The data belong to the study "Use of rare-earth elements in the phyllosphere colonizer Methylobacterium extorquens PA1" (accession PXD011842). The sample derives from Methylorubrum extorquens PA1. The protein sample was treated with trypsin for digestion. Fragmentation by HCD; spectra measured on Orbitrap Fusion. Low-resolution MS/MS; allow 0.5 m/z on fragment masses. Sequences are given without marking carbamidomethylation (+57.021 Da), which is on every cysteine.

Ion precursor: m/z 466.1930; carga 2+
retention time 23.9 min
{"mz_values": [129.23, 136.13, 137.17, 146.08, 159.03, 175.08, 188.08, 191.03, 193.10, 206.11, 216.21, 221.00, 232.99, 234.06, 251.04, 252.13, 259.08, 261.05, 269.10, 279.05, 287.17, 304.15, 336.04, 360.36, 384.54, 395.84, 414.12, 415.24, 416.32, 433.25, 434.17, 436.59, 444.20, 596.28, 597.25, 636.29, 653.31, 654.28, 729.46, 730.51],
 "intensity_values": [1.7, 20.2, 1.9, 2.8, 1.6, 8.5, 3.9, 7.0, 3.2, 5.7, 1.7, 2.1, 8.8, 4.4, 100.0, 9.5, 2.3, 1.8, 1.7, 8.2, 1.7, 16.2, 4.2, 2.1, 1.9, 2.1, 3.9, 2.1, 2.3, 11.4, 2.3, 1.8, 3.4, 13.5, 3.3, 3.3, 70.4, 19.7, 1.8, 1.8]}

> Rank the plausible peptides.
1. DYGYEER (very high, 99%)

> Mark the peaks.
m/z 175.08: y1
m/z 304.15: y2
m/z 433.25: y3
m/z 596.28: y4
m/z 653.31: y5
m/z 279.05: b2
m/z 336.04: b3
m/z 636.29: y5-NH3
m/z 261.05: b2-H2O
m/z 251.04: a2
m/z 136.13: imm(Y)
m/z 434.17: y3 iso1
m/z 597.25: y4 iso1
m/z 654.28: y5 iso1

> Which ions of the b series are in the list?
b2 and b3.

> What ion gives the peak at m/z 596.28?
It is y4 at m/z 596.28: the last 4 residues (YEER), charge 1+.

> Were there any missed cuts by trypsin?
None.